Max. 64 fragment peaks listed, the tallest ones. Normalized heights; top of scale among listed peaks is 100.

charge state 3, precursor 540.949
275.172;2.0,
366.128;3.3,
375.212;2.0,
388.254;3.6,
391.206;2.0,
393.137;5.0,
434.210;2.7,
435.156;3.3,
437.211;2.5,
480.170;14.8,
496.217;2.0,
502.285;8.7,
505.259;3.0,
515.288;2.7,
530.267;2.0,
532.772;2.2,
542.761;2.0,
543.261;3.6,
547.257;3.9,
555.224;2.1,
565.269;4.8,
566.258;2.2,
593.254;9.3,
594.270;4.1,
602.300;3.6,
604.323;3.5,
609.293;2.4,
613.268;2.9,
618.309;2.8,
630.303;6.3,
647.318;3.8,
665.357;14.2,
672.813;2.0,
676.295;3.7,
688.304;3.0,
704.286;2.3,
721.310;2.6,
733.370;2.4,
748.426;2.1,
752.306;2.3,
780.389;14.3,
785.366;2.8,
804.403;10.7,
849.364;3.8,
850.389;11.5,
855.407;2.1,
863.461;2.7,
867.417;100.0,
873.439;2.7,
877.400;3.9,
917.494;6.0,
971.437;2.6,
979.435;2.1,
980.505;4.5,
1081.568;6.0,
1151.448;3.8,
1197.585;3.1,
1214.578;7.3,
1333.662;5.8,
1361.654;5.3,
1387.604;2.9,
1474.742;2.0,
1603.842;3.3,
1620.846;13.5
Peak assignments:
y6+: 748.426
y7+ +D: 863.461
b5+: 543.261
b6+ +S: 630.303
b8++ +KD: 437.211
b11+ +LNN: 1214.578
b12+ +F: 1361.654
b13+ +I: 1474.742
b6-NH3+: 613.268
b8-H2O+: 855.407
b12-NH3++: 672.813
a6+: 602.300
a12+: 1333.662
parent+: 1620.846
ID: RSNQGSKDLNNFIK (0.90)
Monoisotopic mass: 1619.8380 Da
Backbone bonds with an ion: 7 of 13
Source protein: Sciellin (SCEL, O95171)
Species: Homo sapiens
Precursor neutral mass: 1619.825 Da
Order not shown by the fragments: R1-G5, L9-N11
Likely interfering peptide: YLAEVATGEK (2+), giving y5+ 505.259, y7+ 733.370, y8+ 804.403, y9+ 917.494

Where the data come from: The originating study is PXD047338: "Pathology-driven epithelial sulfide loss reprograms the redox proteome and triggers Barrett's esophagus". Sample organism: Homo sapiens. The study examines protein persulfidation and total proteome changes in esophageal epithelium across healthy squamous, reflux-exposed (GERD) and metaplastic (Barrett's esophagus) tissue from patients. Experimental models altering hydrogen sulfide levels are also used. Sample details: material: esophageal biopsy. Digest: trypsin. Acquisition instrument: timsTOF Pro 2.